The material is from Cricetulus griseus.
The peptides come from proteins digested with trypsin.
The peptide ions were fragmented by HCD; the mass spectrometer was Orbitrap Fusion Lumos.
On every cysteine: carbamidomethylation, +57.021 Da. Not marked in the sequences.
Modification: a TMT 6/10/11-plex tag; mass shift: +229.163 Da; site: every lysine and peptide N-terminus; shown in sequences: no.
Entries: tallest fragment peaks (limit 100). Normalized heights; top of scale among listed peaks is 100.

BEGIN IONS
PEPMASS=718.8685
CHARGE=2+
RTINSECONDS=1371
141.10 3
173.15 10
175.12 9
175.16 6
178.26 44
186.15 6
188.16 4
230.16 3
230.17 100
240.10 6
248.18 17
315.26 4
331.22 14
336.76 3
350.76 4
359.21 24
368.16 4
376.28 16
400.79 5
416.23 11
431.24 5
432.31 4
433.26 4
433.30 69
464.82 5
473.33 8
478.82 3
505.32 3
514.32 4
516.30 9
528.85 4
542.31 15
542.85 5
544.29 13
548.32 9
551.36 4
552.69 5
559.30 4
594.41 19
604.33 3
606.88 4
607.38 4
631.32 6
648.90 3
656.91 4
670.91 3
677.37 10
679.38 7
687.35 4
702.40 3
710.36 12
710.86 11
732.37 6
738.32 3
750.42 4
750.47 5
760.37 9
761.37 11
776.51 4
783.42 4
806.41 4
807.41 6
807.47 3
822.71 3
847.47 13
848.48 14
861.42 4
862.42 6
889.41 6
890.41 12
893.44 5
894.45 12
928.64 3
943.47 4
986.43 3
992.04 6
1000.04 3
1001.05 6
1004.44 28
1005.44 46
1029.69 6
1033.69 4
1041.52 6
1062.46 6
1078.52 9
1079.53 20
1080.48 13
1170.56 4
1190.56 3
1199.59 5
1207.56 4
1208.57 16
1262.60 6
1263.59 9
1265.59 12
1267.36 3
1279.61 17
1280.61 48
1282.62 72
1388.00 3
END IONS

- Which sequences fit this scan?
  EGQSEEDGK, probability 99%

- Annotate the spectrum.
    230.17 intact tag
  331.22 a1
  359.21 b1
  376.28 y1
  416.23 b2
  433.30 y2
  516.30 a3
  544.29 b3
  548.32 y3
  631.32 b4
  677.37 y4
  732.37 a5
  760.37 b5
  806.41 y5
  861.42 a6
  889.41 b6
  893.44 y6
  986.43 b7-H2O
  1004.44 b7
  1078.52 y8

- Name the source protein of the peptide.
  LOW QUALITY PROTEIN: high mobility group nucleosome-binding domain-containing protein 5-like isoform X2 (LOC100757064, A0A9J7HDZ3), residues 291 to 299; number of other genes with the same peptide: 1.

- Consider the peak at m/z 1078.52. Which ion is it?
  What appears at m/z 1078.52 is y8, namely the last 8 residues (GQSEEDGK), charge 1+.

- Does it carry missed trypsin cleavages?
  None were missed.

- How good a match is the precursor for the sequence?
  The calculated value is m/z 718.8671, and the resulting error is +1.9 ppm.